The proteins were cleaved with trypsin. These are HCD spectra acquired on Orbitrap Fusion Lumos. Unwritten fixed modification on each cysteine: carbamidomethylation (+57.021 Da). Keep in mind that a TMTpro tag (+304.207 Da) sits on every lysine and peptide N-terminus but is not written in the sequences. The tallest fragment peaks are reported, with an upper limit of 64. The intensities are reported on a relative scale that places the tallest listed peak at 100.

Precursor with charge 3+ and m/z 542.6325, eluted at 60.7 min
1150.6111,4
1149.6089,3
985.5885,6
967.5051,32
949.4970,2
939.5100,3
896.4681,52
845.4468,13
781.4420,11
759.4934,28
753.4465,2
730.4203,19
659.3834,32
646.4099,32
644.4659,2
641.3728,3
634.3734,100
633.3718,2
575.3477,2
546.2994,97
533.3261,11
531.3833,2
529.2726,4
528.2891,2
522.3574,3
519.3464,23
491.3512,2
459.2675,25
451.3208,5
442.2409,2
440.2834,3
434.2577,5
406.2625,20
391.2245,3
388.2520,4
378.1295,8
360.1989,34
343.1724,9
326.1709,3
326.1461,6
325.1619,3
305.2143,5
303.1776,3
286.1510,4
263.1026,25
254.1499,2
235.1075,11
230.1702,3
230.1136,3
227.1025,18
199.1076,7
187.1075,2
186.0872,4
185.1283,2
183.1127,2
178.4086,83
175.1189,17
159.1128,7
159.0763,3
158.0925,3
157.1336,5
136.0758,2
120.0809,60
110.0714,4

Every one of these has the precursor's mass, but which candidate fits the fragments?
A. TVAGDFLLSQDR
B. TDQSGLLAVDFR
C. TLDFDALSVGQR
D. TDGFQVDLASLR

Choice C (TLDFDALSVGQR).

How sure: near certain, 99%
Ion assignments:
immonium F: 120.0809
internal AL-CO: 157.1336
y1-NH3: 158.0925
internal SV-CO: 159.1128
y1: 175.1189
internal AL: 185.1283
internal GQ: 186.0872
internal SV: 187.1075
internal DF-CO: 235.1075
internal DF: 263.1026
y2-NH3: 286.1510
y2: 303.1776
cleaved tag: 305.2143
y3-NH3: 343.1724
y3: 360.1989
internal DFD: 378.1295
b1: 406.2625
y4-NH3: 442.2409
y4: 459.2675
a2: 491.3512
b2: 519.3464
y5-H2O: 528.2891
y5-NH3: 529.2726
y5: 546.2994
b3: 634.3734
y6-H2O: 641.3728
y6: 659.3834
y7: 730.4203
a4: 753.4465
b4: 781.4420
y8: 845.4468
b5: 896.4681
a6: 939.5100
b6-H2O: 949.4970
b6: 967.5051
b8-H2O: 1149.6089
b8-H2O isotope: 1150.6111